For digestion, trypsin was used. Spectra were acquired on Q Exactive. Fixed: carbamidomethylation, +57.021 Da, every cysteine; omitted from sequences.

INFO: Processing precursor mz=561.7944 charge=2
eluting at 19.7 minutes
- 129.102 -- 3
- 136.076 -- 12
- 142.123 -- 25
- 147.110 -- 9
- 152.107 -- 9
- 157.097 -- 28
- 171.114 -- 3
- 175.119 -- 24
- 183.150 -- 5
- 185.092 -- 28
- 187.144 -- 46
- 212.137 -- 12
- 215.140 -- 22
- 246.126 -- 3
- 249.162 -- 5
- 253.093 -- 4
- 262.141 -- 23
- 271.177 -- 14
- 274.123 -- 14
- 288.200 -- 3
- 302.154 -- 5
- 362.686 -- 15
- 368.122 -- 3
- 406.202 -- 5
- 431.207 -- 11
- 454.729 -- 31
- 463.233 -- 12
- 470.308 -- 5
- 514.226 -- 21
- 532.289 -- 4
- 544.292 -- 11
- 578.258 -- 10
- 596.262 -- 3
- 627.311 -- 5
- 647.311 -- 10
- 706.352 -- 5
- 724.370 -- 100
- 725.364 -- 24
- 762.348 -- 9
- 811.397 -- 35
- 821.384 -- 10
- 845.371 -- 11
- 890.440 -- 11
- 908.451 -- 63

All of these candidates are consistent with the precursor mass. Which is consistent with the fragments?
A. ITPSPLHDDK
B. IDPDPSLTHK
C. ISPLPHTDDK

A fits best.

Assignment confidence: 99%
What each peak is:
- y2, 262.14
- y4, 514.23
- y5, 627.31
- y6, 724.37
- y6^2, 362.69
- y7, 811.40
- y7^2, 406.20
- y8, 908.45
- y8^2, 454.73
- b2, 215.14
- y1-18, 129.10
- y6-18, 706.35
- y8-18, 890.44
- a2, 187.14
- internal-PS-28, 157.10
- internal-PS, 185.09
- internal-HD, 253.09
- internal-HDD, 368.12
- internal-PLHD, 463.23
- internal-PSPLH, 532.29
- internal-PLHDD, 578.26